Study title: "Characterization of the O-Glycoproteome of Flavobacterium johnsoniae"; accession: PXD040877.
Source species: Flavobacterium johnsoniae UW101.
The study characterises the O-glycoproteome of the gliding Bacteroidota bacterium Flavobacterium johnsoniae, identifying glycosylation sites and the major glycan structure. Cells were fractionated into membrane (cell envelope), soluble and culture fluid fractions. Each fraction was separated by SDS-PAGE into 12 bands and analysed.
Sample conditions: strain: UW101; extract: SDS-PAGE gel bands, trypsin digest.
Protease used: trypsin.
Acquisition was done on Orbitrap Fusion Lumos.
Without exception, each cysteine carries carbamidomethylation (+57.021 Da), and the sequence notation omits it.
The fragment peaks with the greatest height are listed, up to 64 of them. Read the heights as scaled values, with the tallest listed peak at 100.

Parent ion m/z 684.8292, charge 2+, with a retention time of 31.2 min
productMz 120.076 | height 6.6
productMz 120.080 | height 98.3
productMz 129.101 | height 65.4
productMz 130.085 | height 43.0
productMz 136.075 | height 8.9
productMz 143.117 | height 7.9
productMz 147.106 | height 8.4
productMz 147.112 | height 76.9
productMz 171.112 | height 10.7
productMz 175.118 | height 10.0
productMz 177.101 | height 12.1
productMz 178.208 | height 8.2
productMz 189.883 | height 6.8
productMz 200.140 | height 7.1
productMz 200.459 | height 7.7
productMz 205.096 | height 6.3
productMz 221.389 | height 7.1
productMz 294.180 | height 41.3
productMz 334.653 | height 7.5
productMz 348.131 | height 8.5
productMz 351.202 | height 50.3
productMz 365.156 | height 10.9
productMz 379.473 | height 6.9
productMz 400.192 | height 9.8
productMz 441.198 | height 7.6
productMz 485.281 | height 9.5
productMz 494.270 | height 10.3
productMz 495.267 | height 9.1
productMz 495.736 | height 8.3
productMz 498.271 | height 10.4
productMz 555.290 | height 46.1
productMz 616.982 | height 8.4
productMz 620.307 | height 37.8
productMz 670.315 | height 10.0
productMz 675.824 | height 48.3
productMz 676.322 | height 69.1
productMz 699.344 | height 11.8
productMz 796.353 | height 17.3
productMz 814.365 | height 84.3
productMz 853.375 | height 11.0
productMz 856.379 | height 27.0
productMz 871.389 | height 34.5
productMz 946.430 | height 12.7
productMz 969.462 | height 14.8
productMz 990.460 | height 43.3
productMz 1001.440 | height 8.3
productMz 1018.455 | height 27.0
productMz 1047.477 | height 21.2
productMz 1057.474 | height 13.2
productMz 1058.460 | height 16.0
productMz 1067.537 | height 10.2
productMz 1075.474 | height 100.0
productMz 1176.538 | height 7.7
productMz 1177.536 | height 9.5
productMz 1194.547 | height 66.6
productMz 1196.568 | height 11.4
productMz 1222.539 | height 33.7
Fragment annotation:
| m/z | ion |
|---|---|
| 120.080 | F immonium |
| 129.101 | y1-H2O |
| 130.085 | y1-NH3 |
| 143.117 | IG-CO internal |
| 147.112 | y1 |
| 171.112 | IG internal |
| 177.101 | GF-CO internal |
| 205.096 | GF internal |
| 294.180 | y2 |
| 351.202 | y3 |
| 400.192 | b3 |
| 495.267 | b4-H2O |
| 498.271 | y4 |
| 555.290 | y5 |
| 620.307 | y11(2+) |
| 670.315 | y6 |
| 675.824 | prec-H2O(2+) |
| 676.322 | prec-H2O(2+) 13C |
| 699.344 | b6 |
| 796.353 | b7-H2O |
| 814.365 | b7 |
| 853.375 | b8-H2O |
| 856.379 | y8 |
| 871.389 | b8 |
| 969.462 | y9 |
| 990.460 | a9 |
| 1018.455 | b9 |
| 1047.477 | a10 |
| 1057.474 | b10-H2O |
| 1075.474 | b10 |
| 1194.547 | a11 |
| 1222.539 | b11 |
Top candidate: ENRIGEDGFGFK (firm, 99%)
Modified residues: none
Calculated monoisotopic mass: 1367.6470 Da
Mass error: -2.3 ppm
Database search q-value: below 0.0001
Organism: Flavobacterium johnsoniae
Precursor neutral mass: 1367.644 Da
Order not fixed by the main ion series: N2-R3, G5-E6